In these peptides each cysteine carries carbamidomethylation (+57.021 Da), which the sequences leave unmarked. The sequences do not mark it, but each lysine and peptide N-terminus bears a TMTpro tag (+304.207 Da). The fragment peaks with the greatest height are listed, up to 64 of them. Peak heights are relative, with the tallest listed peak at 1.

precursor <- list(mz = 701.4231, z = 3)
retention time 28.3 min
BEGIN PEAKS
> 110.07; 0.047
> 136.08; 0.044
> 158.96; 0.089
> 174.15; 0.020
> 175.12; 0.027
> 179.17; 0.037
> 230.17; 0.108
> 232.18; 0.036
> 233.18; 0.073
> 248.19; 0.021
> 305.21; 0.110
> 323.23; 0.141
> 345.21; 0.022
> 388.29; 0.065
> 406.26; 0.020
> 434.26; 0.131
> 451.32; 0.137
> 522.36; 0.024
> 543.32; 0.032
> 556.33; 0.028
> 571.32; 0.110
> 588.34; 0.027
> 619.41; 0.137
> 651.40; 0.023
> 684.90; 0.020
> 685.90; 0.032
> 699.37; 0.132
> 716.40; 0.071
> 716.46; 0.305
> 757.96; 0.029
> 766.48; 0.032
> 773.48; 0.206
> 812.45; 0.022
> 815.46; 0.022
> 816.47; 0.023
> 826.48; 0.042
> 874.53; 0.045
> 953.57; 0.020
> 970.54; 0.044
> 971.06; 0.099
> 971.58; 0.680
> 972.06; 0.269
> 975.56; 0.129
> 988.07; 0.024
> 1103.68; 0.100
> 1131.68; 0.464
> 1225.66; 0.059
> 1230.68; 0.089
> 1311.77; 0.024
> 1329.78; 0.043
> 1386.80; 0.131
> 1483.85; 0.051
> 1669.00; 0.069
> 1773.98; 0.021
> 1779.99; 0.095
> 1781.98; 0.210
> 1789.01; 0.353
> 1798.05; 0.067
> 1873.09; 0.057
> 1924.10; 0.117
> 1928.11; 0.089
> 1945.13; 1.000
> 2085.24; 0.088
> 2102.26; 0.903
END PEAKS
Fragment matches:
- precursor, 2102.26
- y7, 971.58
- b4, 1131.68
- y4, 716.46
- y5, 773.48
- y3, 619.41
- y1, 451.32
- b3, 699.37
- b1, 434.26
- b7, 1386.80
- b2, 571.32
- whole tag, 305.21
- a4, 1103.68
- y10, 1669.00
- b8, 1483.85
- imm. H, 110.07
- y6, 874.53
- b6, 1329.78
- b10^2+, 826.48
- a2, 543.32
- y9^2+, 766.48
- y9-17^2+, 757.96
- b6-18, 1311.77
- y2, 522.36
- y7-18, 953.57
- b7-18^2+, 684.90
- a1, 406.26
Candidate: EHQKPTGPPAK (99%)
Chemical formula: C76[13C]21H159N19[15N]6O25; Calculated monoisotopic mass: 2101.2466 Da; Error: +0.4 ppm; Backbone bonds with an ion: 10 of 10; Residues whose order the peaks leave open: none

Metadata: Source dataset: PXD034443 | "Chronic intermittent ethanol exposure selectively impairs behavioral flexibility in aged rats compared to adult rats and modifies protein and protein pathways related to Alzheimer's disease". The material is from Rattus norvegicus. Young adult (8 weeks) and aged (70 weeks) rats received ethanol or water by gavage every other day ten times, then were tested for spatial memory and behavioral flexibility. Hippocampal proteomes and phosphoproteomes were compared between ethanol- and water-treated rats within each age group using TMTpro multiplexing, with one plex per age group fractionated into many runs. The digestion used trypsin. Measurements were performed with Q Exactive HF as the instrument.